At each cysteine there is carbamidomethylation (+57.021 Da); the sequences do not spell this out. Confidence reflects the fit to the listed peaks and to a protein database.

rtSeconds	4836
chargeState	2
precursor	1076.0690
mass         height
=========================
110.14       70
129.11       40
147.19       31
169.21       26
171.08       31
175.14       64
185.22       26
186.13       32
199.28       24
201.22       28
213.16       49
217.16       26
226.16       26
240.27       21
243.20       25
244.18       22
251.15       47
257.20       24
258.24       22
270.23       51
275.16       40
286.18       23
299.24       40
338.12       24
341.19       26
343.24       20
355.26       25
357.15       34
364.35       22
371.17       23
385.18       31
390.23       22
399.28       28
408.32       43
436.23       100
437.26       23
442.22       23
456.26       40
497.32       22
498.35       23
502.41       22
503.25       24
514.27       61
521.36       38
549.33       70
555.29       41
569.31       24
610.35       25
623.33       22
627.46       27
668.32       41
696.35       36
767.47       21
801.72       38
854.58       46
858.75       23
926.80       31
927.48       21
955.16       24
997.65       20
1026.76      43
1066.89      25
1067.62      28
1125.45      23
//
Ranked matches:
- NALHLFWQDGDKVLPLER [99%]
Modifications: none | Theoretical neutral mass: 2150.1273 Da | Precursor mass error: -1.8 ppm | Residues whose order the peaks leave open: N1-A2, W7-D9, G10-D11, K12-V13, P15-E17
Peak annotations: H immonium at 110.14 | b2-17 at 169.21 | y1 at 175.14 | b2 at 186.13 | y2-18 at 286.18 | b3 at 299.24 | y3-18 at 399.28 | b4 at 436.23 | b4 M+1 at 437.26 | y4-17 at 497.32 | y4 at 514.27 | a5 at 521.36 | b5 at 549.33 | y5-17 at 610.35 | y5 at 627.46 | b6 at 696.35 | y7 at 854.58 | y14^2 at 858.75 | y15^2 at 927.48 | y9 at 1026.76 | precursor-18^2 at 1066.89 | b9 at 1125.45

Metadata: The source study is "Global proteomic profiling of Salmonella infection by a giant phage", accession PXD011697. The proteins were cleaved with trypsin. Acquired on Orbitrap Fusion Lumos. Low-resolution MS/MS; allow 0.5 m/z on fragment masses.